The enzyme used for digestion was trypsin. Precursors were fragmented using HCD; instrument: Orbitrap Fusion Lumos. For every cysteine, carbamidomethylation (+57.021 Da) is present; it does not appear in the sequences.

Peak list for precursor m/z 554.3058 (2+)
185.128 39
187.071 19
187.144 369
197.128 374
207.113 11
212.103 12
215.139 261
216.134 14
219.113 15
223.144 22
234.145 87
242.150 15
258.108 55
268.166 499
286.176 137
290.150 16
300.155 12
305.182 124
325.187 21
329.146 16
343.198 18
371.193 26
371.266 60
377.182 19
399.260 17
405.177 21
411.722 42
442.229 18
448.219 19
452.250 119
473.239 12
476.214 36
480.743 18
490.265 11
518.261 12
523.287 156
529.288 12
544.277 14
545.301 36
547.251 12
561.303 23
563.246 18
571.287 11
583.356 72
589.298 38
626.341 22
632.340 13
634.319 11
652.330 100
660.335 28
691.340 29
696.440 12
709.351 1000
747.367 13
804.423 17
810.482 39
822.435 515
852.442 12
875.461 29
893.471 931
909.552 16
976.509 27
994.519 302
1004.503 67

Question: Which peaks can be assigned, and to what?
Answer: [(185.128, "internal AL"), (187.071, "internal GE"), (187.144, "a2+"), (197.128, "b2-H2O+"), (215.139, "b2+"), (216.134, "y2-H2O+"), (219.113, "internal AF"), (234.145, "y2+"), (242.150, "internal ALG"), (258.108, "internal GEA"), (268.166, "b3-H2O+"), (286.176, "b3+"), (290.150, "internal AFA"), (300.155, "internal LGE"), (305.182, "y3+"), (343.198, "internal TALG"), (371.193, "internal ALGE"), (371.266, "a4+"), (377.182, "internal AFAS"), (399.260, "b4+"), (405.177, "internal GEAF"), (411.722, "y8++"), (452.250, "y4+"), (523.287, "y5+"), (545.301, "parent-H2O++"), (634.319, "y6-H2O+"), (652.330, "y6+"), (691.340, "y7-H2O+"), (709.351, "y7+"), (804.423, "y8-H2O+"), (822.435, "y8+"), (875.461, "y9-H2O+"), (893.471, "y9+"), (976.509, "y10-H2O+"), (994.519, "y10+")]

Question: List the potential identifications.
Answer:
1. LTALGEAFASK [confident]

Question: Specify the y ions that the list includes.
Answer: y2, y3, y4, y5, y6, y7, y8, y9 and y10.

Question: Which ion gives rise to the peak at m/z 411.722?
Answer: The ion at m/z 411.722 is y8++, corresponding to the last 8 residues (LGEAFASK), charge 2+.

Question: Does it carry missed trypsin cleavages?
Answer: No, none.